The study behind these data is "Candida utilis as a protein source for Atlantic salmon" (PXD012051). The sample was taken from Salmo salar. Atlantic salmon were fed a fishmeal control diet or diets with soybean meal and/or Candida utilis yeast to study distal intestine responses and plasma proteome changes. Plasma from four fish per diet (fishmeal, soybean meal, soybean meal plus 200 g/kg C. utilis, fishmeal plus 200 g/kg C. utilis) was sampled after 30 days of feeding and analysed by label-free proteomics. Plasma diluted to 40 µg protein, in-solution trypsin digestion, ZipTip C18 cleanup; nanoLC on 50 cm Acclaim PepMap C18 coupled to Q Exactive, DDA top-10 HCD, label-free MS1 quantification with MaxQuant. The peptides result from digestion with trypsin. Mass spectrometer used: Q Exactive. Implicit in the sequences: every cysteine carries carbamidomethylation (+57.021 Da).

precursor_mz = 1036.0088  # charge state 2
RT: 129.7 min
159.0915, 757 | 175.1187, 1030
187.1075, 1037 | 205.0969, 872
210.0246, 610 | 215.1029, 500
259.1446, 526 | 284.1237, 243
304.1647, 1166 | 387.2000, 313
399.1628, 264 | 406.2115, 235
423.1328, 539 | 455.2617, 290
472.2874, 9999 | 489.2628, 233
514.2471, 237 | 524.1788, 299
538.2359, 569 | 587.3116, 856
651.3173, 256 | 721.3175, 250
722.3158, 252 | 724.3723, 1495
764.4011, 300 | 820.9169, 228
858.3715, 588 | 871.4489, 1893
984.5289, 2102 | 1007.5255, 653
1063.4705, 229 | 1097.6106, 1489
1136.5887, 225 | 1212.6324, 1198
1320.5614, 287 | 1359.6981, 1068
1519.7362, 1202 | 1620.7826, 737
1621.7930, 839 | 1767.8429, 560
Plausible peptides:
1. FGVFTCFDILFHDPTVR, 0.99
Molecular formula: C98H139N23O25S; Theoretical neutral mass: 2070.0033 Da; Precursor error: -0.1 ppm; Share of listed intensity explained: 76%; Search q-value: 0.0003; Source protein: Biotinidase (LOC106570600, A0A1S3M651); Position in protein: 220-236; Measured neutral mass: 2070.003 Da
Peak identities:
159.0915, 757 [n/a] | 175.1187, 1030 [y1]
187.1075, 1037 [n/a] | 205.0969, 872 [b2]
210.0246, 610 [n/a] | 215.1029, 500 [n/a]
259.1446, 526 [n/a] | 284.1237, 243 [n/a]
304.1647, 1166 [b3] | 387.2000, 313 [n/a]
399.1628, 264 [n/a] | 406.2115, 235 [n/a]
423.1328, 539 [int(CFD)] | 455.2617, 290 [y4-NH3]
472.2874, 9999 [y4] | 489.2628, 233 [n/a]
514.2471, 237 [n/a] | 524.1788, 299 [int(TCFD)]
538.2359, 569 [n/a] | 587.3116, 856 [y5]
651.3173, 256 [n/a] | 721.3175, 250 [n/a]
722.3158, 252 [n/a] | 724.3723, 1495 [y6]
764.4011, 300 [n/a] | 820.9169, 228 [n/a]
858.3715, 588 [n/a] | 871.4489, 1893 [y7]
984.5289, 2102 [y8] | 1007.5255, 653 [n/a]
1063.4705, 229 [n/a] | 1097.6106, 1489 [y9]
1136.5887, 225 [n/a] | 1212.6324, 1198 [y10]
1320.5614, 287 [n/a] | 1359.6981, 1068 [y11]
1519.7362, 1202 [y12] | 1620.7826, 737 [y13]
1621.7930, 839 [y13 isotope] | 1767.8429, 560 [y14]